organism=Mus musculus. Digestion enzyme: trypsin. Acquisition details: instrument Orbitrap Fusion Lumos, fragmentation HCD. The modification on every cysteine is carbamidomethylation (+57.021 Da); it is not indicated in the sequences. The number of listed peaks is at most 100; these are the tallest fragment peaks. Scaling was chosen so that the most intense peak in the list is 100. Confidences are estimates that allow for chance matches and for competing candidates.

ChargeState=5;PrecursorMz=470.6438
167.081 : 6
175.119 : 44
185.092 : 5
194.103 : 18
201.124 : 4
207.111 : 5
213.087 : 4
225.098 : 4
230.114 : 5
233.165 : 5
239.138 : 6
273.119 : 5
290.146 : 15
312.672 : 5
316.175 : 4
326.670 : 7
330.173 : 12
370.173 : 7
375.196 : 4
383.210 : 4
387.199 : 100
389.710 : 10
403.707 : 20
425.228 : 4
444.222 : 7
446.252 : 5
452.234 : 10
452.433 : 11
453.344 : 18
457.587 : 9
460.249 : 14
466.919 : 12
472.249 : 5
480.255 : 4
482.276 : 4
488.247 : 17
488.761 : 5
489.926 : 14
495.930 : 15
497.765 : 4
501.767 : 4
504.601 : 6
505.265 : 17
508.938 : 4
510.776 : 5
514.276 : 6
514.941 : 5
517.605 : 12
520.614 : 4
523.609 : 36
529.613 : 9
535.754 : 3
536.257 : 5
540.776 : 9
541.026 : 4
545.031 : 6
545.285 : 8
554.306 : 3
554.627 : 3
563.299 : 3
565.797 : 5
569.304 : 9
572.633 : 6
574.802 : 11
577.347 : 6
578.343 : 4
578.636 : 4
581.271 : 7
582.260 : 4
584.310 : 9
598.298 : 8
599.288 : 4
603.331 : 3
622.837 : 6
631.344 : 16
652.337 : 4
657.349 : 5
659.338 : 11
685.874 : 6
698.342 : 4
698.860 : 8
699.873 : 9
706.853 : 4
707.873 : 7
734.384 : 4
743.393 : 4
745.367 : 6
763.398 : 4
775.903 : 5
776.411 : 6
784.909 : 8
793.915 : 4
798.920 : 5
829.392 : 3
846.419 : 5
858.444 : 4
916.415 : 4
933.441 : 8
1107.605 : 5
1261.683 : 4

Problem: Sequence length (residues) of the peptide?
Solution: Number of residues: 21.

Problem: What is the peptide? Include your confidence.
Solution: GPGGRPHFLTQLHSTFQTPDR
How sure: 0.99

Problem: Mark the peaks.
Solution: 175.119 y1+, 185.092 int. PD-CO, 194.103 y3++, 213.087 int. PD, 225.098 int. HS, 230.114 int. TQ, 273.119 y2-NH3+, 290.146 y2+, 330.173 b7++, 370.173 y3-NH3+, 387.199 y3+, 403.707 b8++, 425.228 b5+, 460.249 b9++, 466.919 b13+++, 480.255 int. TQLH, 488.247 y4+, 495.930 b14+++, 501.767 b10-H2O++, 510.776 b10++, 529.613 b15+++, 535.754 y9-H2O++, 565.797 b11-H2O++, 574.802 b11++, 578.636 b16+++, 598.298 y5-H2O+, 622.837 b12-NH3++, 631.344 b12++, 659.338 b7+, 699.873 b13++, 706.853 y12-H2O++, 734.384 b14-H2O++, 743.393 b14++, 745.367 y6-H2O+, 763.398 y13-H2O++, 784.909 b15-H2O++, 793.915 b15++, 846.419 y7-H2O+, 858.444 b16-H2O++, 933.441 y8-H2O+, 1261.683 b12+

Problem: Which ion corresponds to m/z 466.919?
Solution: m/z 466.919: b13+++, the first 13 residues (GPGGRPHFLTQLH), charge 3+.